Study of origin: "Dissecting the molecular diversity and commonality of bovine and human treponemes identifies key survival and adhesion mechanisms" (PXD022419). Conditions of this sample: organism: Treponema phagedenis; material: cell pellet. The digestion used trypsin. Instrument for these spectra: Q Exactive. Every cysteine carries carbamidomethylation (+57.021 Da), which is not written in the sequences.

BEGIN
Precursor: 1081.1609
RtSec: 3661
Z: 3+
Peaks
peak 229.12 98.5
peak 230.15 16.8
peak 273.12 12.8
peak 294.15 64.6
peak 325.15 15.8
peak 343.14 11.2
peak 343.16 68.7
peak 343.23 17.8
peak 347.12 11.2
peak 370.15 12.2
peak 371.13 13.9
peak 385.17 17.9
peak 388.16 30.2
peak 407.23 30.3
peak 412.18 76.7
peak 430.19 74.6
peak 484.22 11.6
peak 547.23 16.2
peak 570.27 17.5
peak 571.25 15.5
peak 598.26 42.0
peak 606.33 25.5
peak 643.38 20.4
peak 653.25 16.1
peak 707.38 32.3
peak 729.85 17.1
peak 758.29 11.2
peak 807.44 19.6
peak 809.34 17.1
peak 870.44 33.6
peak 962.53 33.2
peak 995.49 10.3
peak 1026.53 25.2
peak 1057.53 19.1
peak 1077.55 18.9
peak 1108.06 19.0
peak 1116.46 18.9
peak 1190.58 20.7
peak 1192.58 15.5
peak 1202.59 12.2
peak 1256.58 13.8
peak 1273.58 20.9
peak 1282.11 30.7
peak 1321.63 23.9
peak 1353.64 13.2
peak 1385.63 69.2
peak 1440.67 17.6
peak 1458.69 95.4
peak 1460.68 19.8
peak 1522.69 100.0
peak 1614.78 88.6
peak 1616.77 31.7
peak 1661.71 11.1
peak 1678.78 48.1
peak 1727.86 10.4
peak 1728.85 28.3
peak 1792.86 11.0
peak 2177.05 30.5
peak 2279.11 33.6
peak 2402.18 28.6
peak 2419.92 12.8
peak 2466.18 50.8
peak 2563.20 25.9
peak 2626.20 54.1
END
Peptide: DINSWCSTTGNTLIGVHEDS[+27.9949]GVYTAQIM[+15.9949]K 85% / something else 15%
Calculated monoisotopic mass: 3240.4703 Da; Error: -2.9 ppm; Intensity explained: 73%; Source protein: Pyridine nucleotide-disulfide oxidoreductase (FUT82_17000, A0A0B7GSM5); Residues: 612-640; Measured neutral mass: 3240.461 Da; Residues whose order the peaks leave open: D1-I2, S7-T9, G10-I14, G15-V16, D19-S20, G21-V22, A25-Q26, M28-K29
Annotation: 1522.69 [y(13)], 229.12 [b(2)], 1458.69 [y(13)-CH4SO], 1614.78 [y(15)-CH4SO], 412.18 [b(4)-H2O], 430.19 [b(4)], 1385.63 [y(12)], 343.16 [b(3)], 294.15 [y(2)], 2626.20 [y(24)], 2466.18 [y(23)], 1678.78 [y(15)], 598.26 [b(5)-H2O], 870.44 [y(7)], 962.53 [y(9)-CH4SO], 707.38 [y(6)], 2177.05 [y(20)], 407.23 [y(3)], 388.16 [NSW internal], 2402.18 [y(23)-CH4SO], 606.33 [y(5)], 1026.53 [y(9)], 1321.63 [y(12)-CH4SO], 643.38 [y(6)-CH4SO], 1077.55 [y(10)-CH4SO], 343.23 [y(3)-CH4SO], 230.15 [y(2)-CH4SO], 325.15 [b(3)-H2O], 1192.58 [y(11)-CH4SO], 1256.58 [y(11)], 273.12 [TGN internal], 370.15 [NSW-H2O internal], 758.29 [b(6)-H2O], 347.12 [WC internal], 1727.86 [y(16)-CH4SO]